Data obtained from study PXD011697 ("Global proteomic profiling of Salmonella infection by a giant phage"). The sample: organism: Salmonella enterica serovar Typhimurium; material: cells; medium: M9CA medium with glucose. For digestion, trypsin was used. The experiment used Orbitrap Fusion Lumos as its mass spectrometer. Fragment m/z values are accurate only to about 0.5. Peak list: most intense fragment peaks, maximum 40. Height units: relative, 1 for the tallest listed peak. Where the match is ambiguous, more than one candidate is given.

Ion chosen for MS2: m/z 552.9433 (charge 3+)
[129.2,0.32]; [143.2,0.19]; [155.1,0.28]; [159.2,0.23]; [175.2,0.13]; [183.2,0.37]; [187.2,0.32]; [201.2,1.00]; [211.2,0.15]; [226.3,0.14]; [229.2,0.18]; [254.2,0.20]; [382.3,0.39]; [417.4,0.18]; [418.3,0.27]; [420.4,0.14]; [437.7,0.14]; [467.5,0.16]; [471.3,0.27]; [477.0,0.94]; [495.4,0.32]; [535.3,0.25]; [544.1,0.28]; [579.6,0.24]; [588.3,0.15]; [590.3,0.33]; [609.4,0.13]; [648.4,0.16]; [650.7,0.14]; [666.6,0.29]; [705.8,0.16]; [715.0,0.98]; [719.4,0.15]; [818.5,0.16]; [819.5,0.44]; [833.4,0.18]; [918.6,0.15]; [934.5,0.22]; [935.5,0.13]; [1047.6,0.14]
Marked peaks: {"129.2": "y1-H2O", "201.2": "a2", "211.2": "b2-H2O", "229.2": "b2", "417.4": "y7 2+", "418.3": "y3", "477.0": "y13 3+", "579.6": "y10-H2O 2+", "588.3": "y10 2+", "590.3": "y5", "666.6": "y12 2+", "715.0": "y13 2+", "719.4": "y6", "833.4": "y7", "934.5": "y8", "935.5": "y8 iso1", "1047.6": "y9"}
ID: EVPGVQLTNEGDN(deam)RK
Match confidence: highly likely
Alternatives: -
Elemental formula: C68H113N21O27; Monoisotopic mass: 1655.8115 Da; Intensity explained: 53%; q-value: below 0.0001